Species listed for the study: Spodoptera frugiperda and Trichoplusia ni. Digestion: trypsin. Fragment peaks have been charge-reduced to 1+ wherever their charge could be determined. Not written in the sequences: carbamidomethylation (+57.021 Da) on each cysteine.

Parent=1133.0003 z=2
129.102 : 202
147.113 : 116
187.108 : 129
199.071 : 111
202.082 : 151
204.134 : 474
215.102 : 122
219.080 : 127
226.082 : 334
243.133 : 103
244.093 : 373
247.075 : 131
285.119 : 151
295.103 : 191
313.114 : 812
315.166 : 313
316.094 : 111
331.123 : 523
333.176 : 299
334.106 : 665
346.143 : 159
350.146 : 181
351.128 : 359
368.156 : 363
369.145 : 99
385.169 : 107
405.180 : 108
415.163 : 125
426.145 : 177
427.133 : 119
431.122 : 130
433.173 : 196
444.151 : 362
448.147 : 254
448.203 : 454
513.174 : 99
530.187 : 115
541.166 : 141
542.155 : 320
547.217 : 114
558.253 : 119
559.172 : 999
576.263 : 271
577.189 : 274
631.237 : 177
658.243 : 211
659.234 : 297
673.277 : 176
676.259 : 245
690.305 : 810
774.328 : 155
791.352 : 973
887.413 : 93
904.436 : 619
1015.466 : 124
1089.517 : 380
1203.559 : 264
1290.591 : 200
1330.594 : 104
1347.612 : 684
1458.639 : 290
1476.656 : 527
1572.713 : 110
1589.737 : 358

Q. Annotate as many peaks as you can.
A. 129.102 -> y1-H2O+ | 147.113 -> y1+ | 187.108 -> y2-NH3+ | 202.082 -> int. NS | 204.134 -> y2+ | 215.102 -> int. DV | 219.080 -> int. SM | 226.082 -> b2-H2O+ | 243.133 -> int. IE | 244.093 -> b2+ | 247.075 -> int. MD | 313.114 -> b3-H2O+ | 315.166 -> y3-H2O+ | 316.094 -> int. SMD-H2O | 331.123 -> b3+ | 333.176 -> y3+ | 334.106 -> int. SMD | 346.143 -> int. MDV | 433.173 -> int. SMDV | 444.151 -> b4-H2O+ | 448.147 -> int. NSMD | 448.203 -> y4+ | 558.253 -> y5-H2O+ | 576.263 -> y5+ | 577.189 -> b5+ | 658.243 -> b6-H2O+ | 659.234 -> b6-NH3+ | 673.277 -> y6-NH3+ | 676.259 -> b6+ | 690.305 -> y6+ | 774.328 -> y7-NH3+ | 791.352 -> y7+ | 887.413 -> y8-NH3+ | 904.436 -> y8+ | 1015.466 -> y9-NH3+ | 1089.517 -> y10+ | 1203.559 -> y11+ | 1290.591 -> y12+ | 1330.594 -> y13-NH3+ | 1347.612 -> y13+ | 1458.639 -> y14-H2O+ | 1476.656 -> y14+ | 1572.713 -> y15-NH3+ | 1589.737 -> y15+

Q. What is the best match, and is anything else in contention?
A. ENSMDVIEGSNGQLTNQDEGK
Match confidence: secure, 99%